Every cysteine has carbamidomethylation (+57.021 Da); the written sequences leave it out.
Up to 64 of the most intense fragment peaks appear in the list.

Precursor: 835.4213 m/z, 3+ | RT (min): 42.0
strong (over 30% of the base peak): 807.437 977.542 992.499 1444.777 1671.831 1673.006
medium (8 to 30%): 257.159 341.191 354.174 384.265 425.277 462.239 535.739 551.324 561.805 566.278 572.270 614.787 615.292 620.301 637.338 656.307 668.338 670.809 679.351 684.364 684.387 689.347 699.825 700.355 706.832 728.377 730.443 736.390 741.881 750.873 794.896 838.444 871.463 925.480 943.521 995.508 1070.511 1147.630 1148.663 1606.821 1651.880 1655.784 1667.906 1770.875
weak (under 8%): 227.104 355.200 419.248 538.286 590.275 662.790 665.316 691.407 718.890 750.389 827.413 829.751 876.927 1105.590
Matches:
* LCREPELGDWTGLGLAVQAYQK (confidence 90%)
Cleavages seen: 8 of 21; Protein's organism: Caulobacter vibrioides
Marked peaks: y9 at 977.54 | y7 at 807.44 | y5 at 637.34 | y6 at 736.39 | b17-H2O^2 at 925.48 | y11 at 1147.63 | y5-NH3 at 620.30 | y15-H2O^2 at 794.90 | y2-H2O at 257.16 | b5 at 656.31 | b9 at 1070.51 | b11-NH3^2 at 670.81 | y15 at 1606.82 | parent-NH3^3 at 829.75

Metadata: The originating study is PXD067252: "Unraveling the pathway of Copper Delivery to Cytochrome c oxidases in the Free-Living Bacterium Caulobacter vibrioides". The sample comes from Caulobacter vibrioides NA1000. The sample: strain: NA1000; material: whole cells. Digested with trypsin. The mass spectrometer used for acquisition was timsTOF Pro.